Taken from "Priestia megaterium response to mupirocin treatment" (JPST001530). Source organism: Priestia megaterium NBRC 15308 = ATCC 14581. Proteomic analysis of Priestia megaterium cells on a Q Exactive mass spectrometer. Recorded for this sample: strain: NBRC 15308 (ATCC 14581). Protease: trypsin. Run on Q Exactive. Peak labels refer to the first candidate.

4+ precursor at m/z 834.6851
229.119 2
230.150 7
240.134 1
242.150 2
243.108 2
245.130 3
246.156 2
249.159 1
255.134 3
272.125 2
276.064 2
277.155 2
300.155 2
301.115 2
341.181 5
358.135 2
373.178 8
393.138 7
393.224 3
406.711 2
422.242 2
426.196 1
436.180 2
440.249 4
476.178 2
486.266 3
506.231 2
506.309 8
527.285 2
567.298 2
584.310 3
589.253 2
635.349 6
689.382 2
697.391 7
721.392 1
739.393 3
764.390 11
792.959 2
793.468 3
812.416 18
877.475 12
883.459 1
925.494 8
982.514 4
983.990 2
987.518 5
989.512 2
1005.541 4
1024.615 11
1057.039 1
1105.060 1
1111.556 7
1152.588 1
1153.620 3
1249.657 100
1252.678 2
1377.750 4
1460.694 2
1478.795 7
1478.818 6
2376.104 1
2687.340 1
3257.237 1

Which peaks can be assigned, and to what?
229.119	internal LD
230.150	internal TK
242.150	internal QI
243.108	internal GAN
245.130	internal PF
246.156	y2
249.159	internal YI-CO
277.155	internal YI
300.155	b3
301.115	internal AND
341.181	internal PDK
358.135	internal GAND
393.138	internal NDY
393.224	y3
440.249	internal PDKV
486.266	internal PFQI
506.309	y4
527.285	internal PDKVS
635.349	y5
689.382	y11++
721.392	b7-H2O
739.393	b7
764.390	y6
877.475	y7
883.459	b9
983.990	y16-NH3++
987.518	y8-H2O
1005.541	y8
1111.556	b11
1152.588	y9
1249.657	y10
1377.750	y11
1478.795	y12

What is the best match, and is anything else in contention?
DALPDKVSGLDLGANDYITKPFQIEELFAR (prob. 99%)